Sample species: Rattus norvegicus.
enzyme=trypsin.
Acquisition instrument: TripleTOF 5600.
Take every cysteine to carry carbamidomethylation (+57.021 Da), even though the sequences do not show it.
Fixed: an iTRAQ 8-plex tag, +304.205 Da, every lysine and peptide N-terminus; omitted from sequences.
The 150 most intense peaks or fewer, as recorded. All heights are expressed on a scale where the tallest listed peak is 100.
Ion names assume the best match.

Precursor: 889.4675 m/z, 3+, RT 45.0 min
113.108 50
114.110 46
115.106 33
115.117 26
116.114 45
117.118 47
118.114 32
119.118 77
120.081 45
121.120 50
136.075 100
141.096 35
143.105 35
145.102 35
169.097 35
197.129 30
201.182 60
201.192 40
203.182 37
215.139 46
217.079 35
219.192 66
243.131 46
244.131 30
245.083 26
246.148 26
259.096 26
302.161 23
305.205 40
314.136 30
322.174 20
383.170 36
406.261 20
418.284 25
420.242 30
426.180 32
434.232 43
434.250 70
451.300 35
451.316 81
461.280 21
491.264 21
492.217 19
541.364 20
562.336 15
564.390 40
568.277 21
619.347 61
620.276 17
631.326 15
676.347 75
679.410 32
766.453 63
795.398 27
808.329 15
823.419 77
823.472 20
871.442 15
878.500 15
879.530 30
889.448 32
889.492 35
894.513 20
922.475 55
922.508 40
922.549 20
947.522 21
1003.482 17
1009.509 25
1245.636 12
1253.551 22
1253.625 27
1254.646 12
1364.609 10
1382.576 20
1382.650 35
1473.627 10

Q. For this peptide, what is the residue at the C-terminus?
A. K (lysine).

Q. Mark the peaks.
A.
mz,ion
113.108,reporter ion
114.110,reporter ion
115.106,reporter ion
115.117,reporter ion
116.114,reporter ion
117.118,reporter ion
118.114,reporter ion
119.118,reporter ion
121.120,reporter ion
136.075,imm Y
406.261,a1
434.250,b1
451.316,y1
491.264,b2
564.390,y2
619.347,b3
676.347,b4
679.410,y3
766.453,y4
823.419,b5
879.530,y5
889.448,precursor(3+)
922.475,y13(2+)
922.508,b6
1009.509,b7
1364.609,b10-H2O
1382.650,b10

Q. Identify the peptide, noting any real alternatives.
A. EGQGFVSEDEYLEISDIK
Confidence: confident

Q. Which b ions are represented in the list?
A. b1, b2, b3, b4, b5, b6, b7 and b10.

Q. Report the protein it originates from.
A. Opioid-binding protein/cell adhesion molecule (Opcml, P32736), residues 176 to 193.

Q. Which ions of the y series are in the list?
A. y1, y2, y3, y4, y5 and y13.